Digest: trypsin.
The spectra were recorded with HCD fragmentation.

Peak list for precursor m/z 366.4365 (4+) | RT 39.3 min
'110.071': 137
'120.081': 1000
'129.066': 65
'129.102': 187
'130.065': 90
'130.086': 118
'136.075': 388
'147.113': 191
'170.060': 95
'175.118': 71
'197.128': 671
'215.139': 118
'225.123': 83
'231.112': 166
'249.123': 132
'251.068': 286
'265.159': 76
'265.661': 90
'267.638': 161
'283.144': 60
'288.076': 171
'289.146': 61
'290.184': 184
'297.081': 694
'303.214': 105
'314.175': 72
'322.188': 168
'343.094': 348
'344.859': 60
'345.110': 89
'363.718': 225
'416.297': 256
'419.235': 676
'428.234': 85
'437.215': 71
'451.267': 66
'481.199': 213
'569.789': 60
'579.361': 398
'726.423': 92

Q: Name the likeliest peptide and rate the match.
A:
1. FLM[Oxidation]DLRHPDFR (prob. 99%)

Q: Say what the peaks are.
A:
110.071: immonium H
120.081: immonium F
175.118: y1
267.638: y4^2
314.175: y7^3
322.188: y2
437.215: y3

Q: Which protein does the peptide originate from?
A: Isoform 2 of Syntaxin-binding protein 1 (STXBP1, P61764-2, Homo sapiens), residues 578 to 588.

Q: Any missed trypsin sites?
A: The number of missed sites is 1: after R6.